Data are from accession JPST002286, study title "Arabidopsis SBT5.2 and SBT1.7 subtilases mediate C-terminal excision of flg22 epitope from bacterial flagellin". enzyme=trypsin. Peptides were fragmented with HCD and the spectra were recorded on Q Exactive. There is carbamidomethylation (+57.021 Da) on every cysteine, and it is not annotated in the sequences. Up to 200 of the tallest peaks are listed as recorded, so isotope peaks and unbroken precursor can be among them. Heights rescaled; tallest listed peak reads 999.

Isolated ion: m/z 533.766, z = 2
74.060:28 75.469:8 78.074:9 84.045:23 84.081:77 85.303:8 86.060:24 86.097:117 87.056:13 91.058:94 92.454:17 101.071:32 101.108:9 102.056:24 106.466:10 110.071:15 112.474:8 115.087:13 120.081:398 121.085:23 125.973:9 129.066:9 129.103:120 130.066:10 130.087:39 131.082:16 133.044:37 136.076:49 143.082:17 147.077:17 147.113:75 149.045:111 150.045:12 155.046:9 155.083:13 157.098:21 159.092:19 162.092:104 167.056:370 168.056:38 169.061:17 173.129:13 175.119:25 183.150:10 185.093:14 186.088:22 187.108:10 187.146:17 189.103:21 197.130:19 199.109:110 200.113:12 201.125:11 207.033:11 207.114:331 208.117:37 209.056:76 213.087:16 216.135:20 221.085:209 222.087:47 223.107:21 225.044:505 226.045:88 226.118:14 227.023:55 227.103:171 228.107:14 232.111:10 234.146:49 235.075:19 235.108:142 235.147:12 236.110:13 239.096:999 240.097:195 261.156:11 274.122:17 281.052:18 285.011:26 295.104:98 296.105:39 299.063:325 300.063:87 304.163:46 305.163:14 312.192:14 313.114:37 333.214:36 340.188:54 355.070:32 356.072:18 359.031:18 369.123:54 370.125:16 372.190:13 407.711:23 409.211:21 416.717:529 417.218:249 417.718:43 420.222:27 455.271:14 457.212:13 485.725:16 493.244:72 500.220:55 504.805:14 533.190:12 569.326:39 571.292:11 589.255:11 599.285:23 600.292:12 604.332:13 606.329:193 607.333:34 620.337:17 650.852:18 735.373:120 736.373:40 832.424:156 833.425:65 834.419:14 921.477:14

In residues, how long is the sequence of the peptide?
Residue count: 9.

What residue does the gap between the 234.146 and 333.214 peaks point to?
The interval measures 99.068 and matches valine (V), residue mass 99.068.

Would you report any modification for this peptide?
None to report.

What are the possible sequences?
1. FSPEICVSK, high, 95%

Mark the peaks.
147.113 -> y1, 234.146 -> y2, 333.214 -> y3, 493.244 -> y4, 606.329 -> y5, 735.373 -> y6, 832.424 -> y7, 416.717 -> y7++, 235.108 -> b2, 129.103 -> y1-H2O, 130.087 -> y1-NH3, 216.135 -> y2-H2O, 407.711 -> y7-H2O++, 207.114 -> a2, 304.163 -> a3, 340.188 -> internal PEI, 500.220 -> internal PEIC, 599.285 -> internal PEICV, 84.045 -> immonium E-H2O, 84.081 -> immonium K-NH3, 86.097 -> immonium L/I, 101.108 -> immonium K, 102.056 -> immonium E, 120.081 -> immonium F, 133.044 -> immonium C(cam), 121.085 -> immonium F iso1, 208.117 -> a2 iso1, 235.147 -> y2 iso1, 236.110 -> b2 iso1, 305.163 -> a3 iso1, 417.218 -> y7++ iso1, 417.718 -> y7++ iso2, 600.292 -> internal PEICV iso1, 607.333 -> y5 iso1, 736.373 -> y6 iso1, 833.425 -> y7 iso1

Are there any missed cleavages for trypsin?
None present.

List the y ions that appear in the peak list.
y1, y2, y3, y4, y5, y6 and y7.